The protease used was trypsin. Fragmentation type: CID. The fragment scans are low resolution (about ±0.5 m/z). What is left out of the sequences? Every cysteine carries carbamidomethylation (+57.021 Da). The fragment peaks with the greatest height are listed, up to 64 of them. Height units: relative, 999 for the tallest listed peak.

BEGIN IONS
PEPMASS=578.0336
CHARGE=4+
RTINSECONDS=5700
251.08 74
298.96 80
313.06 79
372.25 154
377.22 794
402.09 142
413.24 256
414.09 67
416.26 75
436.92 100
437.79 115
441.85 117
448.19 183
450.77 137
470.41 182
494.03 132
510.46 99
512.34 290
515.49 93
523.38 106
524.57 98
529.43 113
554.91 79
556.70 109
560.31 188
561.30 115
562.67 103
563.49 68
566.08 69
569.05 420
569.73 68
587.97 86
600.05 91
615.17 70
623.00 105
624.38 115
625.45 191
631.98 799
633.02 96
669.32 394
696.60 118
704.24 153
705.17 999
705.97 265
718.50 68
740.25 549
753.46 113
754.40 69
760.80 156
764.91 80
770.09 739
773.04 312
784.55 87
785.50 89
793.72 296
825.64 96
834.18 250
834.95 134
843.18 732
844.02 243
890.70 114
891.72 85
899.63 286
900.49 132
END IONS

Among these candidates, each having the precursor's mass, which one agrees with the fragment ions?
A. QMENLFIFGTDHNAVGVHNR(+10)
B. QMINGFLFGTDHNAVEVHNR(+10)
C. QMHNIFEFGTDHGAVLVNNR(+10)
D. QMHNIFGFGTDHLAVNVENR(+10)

Answer: C
b and y ions that find a matching peak: 3 for A, 3 for B, 21 for C and 13 for D.

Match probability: 99%
Marked peaks:
ion	m/z
y(13)++	705.17
y(12)++	631.98
y(14)++	770.09
b(15)++	843.18
b(14)++	793.72
y(4)+	512.34
b(16)++	899.63
y(3)+	413.24
y(5)+	625.45
b(7)++	450.77
b(5)+	624.38
b(6)-H2O+	753.46
b(14)-H2O++	784.55
y(3)+ M+1	414.09